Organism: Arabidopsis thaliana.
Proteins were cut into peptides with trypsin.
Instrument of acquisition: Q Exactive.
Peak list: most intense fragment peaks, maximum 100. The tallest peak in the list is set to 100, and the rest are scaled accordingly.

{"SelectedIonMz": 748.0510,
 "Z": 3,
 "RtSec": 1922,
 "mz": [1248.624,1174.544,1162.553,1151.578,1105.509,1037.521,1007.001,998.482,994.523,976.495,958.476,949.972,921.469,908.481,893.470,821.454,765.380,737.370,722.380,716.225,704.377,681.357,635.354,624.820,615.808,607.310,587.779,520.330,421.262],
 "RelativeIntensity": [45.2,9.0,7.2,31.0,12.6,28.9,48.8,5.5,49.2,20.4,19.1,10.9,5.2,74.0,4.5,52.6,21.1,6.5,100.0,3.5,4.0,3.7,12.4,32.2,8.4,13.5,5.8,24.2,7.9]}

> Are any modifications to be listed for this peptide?
No, there is none to report.

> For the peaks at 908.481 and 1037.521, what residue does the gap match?
The spacing comes out at 129.040. That corresponds to glutamate (E), residue mass 129.043.

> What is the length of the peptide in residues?
Peptide length = 21 residues.

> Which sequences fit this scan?
1. TKPPPISDGTPNESVSDVFVR 99%

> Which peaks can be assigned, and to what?
421.26 is y3; 520.33 is y4; 607.31 is PPPISD internal; 615.81 is y11-18(2+); 624.82 is y11(2+); 635.35 is y5; 704.38 is y6-18; 722.38 is y6; 821.45 is y7; 893.47 is b9; 908.48 is y8; 949.97 is y18-17(2+); 958.48 is y18(2+); 976.50 is b10-18; 994.52 is b10; 998.48 is y19-17(2+); 1007.00 is y19(2+); 1037.52 is y9; 1151.58 is y10; 1248.62 is y11

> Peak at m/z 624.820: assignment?
m/z 624.820 is identified as y11(2+), representing the last 11 residues (PNESVSDVFVR), charge 2+.

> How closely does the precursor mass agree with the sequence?
The m/z should be 748.0499 in theory, so the error is +1.5 ppm.

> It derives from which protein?
Phosphoglycerate mutase family protein (At5g62840, A0A178UQ29), residues 197 to 217; the same sequence is also encoded elsewhere (other genes: 4).